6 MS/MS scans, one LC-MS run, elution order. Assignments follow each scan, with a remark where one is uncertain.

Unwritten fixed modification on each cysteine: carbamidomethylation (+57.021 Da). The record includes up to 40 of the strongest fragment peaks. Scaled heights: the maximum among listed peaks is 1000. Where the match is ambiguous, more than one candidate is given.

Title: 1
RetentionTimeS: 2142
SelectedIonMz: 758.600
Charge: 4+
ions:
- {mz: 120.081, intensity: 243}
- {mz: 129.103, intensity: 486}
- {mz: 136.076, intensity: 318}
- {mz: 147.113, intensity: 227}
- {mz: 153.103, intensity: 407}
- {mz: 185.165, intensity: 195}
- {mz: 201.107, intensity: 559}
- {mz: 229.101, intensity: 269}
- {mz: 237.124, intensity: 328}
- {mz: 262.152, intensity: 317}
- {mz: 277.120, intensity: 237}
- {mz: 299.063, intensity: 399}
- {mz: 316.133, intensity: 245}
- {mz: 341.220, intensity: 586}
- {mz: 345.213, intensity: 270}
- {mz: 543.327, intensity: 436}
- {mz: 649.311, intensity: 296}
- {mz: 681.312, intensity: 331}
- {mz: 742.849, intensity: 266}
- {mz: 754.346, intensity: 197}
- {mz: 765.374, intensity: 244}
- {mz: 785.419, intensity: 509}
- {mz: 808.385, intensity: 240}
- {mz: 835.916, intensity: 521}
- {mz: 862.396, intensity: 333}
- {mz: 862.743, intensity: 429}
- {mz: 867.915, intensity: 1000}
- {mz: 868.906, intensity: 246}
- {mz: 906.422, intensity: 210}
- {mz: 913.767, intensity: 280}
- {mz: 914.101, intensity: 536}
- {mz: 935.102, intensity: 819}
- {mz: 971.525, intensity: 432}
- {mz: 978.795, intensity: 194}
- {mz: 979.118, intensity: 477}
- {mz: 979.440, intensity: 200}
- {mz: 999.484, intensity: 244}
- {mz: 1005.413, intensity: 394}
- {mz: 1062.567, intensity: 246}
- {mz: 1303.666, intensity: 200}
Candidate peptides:
#1 PMSMYETGSGQKPYLPM(+15.99)GEASRPEESR (tentative)
Observed mass: 3030.371 Da
Assigned peaks: 262.152 [y2] | 681.312 [y12++] | 867.915 [y15++] | 862.396 [y23+++] | 935.102 [y25+++] | 229.101 [b2] | 316.133 [b3] | 649.311 [y12-CH4SO++] | 835.916 [y15-CH4SO++] | 201.107 [a2] | 754.346 [precursor-NH3++++] | 136.076 [immonium Y]

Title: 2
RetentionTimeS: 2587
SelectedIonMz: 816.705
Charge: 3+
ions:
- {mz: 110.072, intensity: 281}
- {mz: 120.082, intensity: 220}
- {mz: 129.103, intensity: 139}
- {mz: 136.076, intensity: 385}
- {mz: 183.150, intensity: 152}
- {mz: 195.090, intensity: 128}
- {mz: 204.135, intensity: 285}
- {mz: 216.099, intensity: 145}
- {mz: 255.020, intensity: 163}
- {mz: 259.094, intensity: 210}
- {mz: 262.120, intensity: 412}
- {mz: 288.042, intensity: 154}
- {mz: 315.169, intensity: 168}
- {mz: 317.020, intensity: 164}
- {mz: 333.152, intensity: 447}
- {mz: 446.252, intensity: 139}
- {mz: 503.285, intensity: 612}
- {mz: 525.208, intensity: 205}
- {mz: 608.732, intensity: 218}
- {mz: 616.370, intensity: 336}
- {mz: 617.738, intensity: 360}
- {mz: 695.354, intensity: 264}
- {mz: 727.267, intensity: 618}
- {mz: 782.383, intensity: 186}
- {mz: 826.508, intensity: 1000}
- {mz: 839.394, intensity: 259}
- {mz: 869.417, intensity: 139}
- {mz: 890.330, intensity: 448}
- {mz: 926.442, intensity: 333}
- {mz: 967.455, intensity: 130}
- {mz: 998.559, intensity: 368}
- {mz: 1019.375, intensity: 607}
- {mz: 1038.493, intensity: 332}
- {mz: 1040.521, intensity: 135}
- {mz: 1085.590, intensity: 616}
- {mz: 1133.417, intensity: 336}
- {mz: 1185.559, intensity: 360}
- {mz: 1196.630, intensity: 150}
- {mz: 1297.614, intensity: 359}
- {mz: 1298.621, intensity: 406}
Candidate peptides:
#1 HGSGADSDYENTQSGDPLLGLEGK via the M+1 peak (leaning)
#2 HGSGADSDYENTQ(+0.98)SGDPLLGLEGK (doubtful)
Protein: ARF GTPase-activating protein GIT1 (GIT1, Q9Y2X7); Observed mass: 2447.093 Da (M+1 peak)
Assigned peaks (best match): 204.135 [y2] | 503.285 [y5] | 616.370 [y6] | 826.508 [y8] | 998.559 [y10] | 1085.590 [y11] | 195.090 [b2] | 525.208 [b6] | 727.267 [b8] | 890.330 [b9] | 1019.375 [b10] | 1133.417 [b11] | 617.738 [b12++] | 129.103 [y1-H2O] | 315.169 [y3-H2O] | 1196.630 [y12-NH3] | 608.732 [b12-H2O++] | 216.099 [internal NT] | 110.072 [immonium H] | 136.076 [immonium Y]

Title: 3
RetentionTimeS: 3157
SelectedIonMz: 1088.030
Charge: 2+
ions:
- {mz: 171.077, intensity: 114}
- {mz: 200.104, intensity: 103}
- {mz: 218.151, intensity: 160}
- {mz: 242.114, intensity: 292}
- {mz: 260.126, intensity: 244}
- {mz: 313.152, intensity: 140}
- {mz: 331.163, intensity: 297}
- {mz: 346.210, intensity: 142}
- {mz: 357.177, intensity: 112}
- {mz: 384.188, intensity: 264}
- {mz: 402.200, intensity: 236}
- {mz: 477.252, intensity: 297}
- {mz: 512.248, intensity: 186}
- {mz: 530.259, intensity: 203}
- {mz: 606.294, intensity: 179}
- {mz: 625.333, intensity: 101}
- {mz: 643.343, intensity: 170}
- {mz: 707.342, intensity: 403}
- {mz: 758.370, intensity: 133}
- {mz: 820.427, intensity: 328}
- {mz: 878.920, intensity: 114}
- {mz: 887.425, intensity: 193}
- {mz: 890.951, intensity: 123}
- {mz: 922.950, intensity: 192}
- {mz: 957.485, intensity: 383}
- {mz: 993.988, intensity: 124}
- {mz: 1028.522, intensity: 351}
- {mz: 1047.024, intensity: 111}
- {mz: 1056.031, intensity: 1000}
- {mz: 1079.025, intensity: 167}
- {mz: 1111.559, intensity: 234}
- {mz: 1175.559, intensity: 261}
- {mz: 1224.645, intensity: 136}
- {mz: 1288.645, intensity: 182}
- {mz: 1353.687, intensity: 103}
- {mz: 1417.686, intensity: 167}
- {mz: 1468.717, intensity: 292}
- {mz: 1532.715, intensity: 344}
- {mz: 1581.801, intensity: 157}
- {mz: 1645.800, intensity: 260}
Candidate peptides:
#1 TSAAAQLDELM(+15.99)AHLTEMQAK (confident)
Formula: C90H151N25O33S2; Intensity explained: 97%; Protein: Leupaxin (LPXN, O60711); Observed mass: 2174.045 Da
Assigned peaks: 218.151 [y2] | 346.210 [y3] | 477.252 [y4] | 606.294 [y5] | 707.342 [y6] | 820.427 [y7] | 957.485 [y8] | 1028.522 [y9] | 1175.559 [y10] | 1288.645 [y11] | 1417.686 [y12] | 1532.715 [y13] | 1645.800 [y14] | 922.950 [y16++] | 993.988 [y18++] | 260.126 [b3] | 331.163 [b4] | 402.200 [b5] | 530.259 [b6] | 643.343 [b7] | 758.370 [b8] | 1468.717 [b14] | 1111.559 [y10-CH4SO] | 1224.645 [y11-CH4SO] | 1353.687 [y12-CH4SO] | 1581.801 [y14-CH4SO] | 878.920 [y15-NH3++] | 890.951 [y16-CH4SO++] | 171.077 [b2-H2O] | 242.114 [b3-H2O] | 313.152 [b4-H2O] | 384.188 [b5-H2O] | 512.248 [b6-H2O] | 625.333 [b7-H2O] | 1056.031 [precursor-CH4SO++] | 1079.025 [precursor-H2O++] | 200.104 [internal AQ] | 357.177 [internal QLD]

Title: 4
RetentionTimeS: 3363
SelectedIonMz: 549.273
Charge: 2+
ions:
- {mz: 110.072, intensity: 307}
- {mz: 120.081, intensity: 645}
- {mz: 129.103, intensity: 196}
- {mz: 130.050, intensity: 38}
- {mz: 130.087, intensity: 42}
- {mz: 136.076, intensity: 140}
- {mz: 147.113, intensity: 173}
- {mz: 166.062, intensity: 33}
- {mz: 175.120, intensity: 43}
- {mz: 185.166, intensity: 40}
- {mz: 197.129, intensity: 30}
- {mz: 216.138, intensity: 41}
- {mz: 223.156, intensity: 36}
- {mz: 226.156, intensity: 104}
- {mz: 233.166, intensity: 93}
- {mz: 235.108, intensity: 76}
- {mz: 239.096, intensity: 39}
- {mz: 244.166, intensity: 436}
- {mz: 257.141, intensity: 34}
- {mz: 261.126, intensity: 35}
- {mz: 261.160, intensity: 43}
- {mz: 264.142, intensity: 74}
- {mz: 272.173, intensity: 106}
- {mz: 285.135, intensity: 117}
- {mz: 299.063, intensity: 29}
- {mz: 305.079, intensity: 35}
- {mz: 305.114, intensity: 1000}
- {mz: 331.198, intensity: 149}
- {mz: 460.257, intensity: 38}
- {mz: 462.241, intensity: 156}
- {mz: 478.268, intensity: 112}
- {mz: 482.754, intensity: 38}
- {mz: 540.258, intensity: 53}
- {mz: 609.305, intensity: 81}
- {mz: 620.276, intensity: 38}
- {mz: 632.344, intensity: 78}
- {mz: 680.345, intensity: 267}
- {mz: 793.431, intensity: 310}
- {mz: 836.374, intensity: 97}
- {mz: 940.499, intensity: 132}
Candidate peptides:
#1 (+42.01)-DFLAMFSPK (confident)
Formula: C52H76N10O14S; Intensity explained: 76%; Protein: Leupaxin (LPXN, O60711); Observed mass: 1096.531 Da
Assigned peaks: 147.113 [y1] | 244.166 [y2] | 331.198 [y3] | 478.268 [y4] | 609.305 [y5] | 680.345 [y6] | 793.431 [y7] | 940.499 [y8] | 305.114 [b2] | 620.276 [b5] | 129.103 [y1-H2O] | 130.087 [y1-NH3] | 226.156 [y2-H2O] | 460.257 [y4-H2O] | 462.241 [y8-NH3++] | 836.374 [b7-H2O] | 130.050 [a1] | 233.166 [internal FL-CO] | 235.108 [internal FS] | 261.160 [internal FL] | 120.081 [immonium F]

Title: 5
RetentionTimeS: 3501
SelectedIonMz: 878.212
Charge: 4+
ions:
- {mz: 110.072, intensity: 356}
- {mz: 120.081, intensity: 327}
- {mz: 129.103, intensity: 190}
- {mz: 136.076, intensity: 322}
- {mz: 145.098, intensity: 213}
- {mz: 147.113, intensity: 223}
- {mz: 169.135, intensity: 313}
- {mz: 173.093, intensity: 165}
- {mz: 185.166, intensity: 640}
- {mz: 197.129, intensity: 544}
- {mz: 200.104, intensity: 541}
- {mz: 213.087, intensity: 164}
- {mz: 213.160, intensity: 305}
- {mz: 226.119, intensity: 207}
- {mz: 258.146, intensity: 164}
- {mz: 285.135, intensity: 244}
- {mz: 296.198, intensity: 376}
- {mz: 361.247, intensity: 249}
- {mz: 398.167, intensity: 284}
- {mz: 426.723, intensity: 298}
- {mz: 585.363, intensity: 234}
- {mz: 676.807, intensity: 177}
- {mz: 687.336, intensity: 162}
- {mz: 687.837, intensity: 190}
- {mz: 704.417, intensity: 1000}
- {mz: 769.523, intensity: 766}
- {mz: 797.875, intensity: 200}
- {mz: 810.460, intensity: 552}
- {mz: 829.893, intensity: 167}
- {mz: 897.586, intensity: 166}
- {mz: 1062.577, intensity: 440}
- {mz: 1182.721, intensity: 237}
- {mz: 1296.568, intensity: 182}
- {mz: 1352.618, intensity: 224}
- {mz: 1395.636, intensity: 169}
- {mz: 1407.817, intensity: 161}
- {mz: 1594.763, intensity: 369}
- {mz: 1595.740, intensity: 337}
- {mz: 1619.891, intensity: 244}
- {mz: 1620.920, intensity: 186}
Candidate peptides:
#1 AQVTGDVEASHDAALEPVVPDPQGDLQPVLVTLK via the M+1 peak (fairly confident)
Formula: C154H250N40O53; Intensity explained: 70%; Protein: Pericentrin (PCNT, O95613); Observed mass: 3508.819 Da (M+1 peak)
Assigned peaks: 147.113 [y1] | 361.247 [y3] | 769.523 [y7] | 897.586 [y8] | 1182.721 [y11] | 1407.817 [y13] | 704.417 [y13++] | 1619.891 [y15] | 810.460 [y15++] | 200.104 [b2] | 1352.618 [b14] | 676.807 [b14++] | 1594.763 [b16] | 797.875 [b16++] | 129.103 [y1-H2O] | 169.135 [internal PV-CO] | 185.166 [internal VL-CO] | 197.129 [internal PV] | 213.087 [internal PD] | 213.160 [internal VL] | 226.119 [internal PQ] | 258.146 [internal VTG] | 296.198 [internal PVV] | 398.167 [internal DPQG] | 110.072 [immonium H]

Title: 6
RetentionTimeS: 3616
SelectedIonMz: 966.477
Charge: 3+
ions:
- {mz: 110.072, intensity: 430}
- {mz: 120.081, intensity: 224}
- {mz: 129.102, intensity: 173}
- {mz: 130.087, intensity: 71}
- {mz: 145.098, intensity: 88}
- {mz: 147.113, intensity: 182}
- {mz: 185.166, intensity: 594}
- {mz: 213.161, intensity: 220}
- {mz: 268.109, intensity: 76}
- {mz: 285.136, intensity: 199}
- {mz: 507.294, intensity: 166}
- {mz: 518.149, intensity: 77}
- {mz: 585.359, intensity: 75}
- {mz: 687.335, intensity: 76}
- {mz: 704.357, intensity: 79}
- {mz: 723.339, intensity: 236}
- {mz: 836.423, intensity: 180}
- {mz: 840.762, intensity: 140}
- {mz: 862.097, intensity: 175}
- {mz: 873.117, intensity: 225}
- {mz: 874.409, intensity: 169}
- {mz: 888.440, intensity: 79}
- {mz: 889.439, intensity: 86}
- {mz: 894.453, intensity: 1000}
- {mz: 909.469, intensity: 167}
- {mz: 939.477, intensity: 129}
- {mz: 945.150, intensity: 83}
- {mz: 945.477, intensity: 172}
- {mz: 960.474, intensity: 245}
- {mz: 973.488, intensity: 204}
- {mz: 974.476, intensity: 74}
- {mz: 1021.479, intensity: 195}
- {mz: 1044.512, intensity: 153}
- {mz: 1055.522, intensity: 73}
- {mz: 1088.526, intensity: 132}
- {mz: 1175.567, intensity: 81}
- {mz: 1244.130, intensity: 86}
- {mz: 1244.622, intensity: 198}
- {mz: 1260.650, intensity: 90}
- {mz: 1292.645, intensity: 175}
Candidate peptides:
#1 ESPPPSKTSAAAQLDELMAHLTEM(+15.99)QAK (fairly confident)
Formula: C122H201N33O44S2; Intensity explained: 56%; Protein: Leupaxin (LPXN, O60711); Observed mass: 2896.409 Da
Assigned peaks: 147.113 [y1] | 723.339 [y6] | 836.423 [y7] | 973.488 [y8] | 1044.512 [y9] | 1175.567 [y10] | 1244.130 [y23++] | 1292.645 [y24++] | 862.097 [y24+++] | 894.453 [y25+++] | 129.102 [y1-H2O] | 130.087 [y1-NH3] | 1260.650 [y24-CH4SO++] | 945.150 [precursor-CH4SO+++] | 960.474 [precursor-H2O+++] | 507.294 [internal PPPSK] | 110.072 [immonium H] | 945.477 [precursor-CH4SO+++ M+1] | 1244.622 [y23++ M+1]

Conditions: The sample analysed here came from Homo sapiens. Digested with trypsin. Ions fragmented via HCD.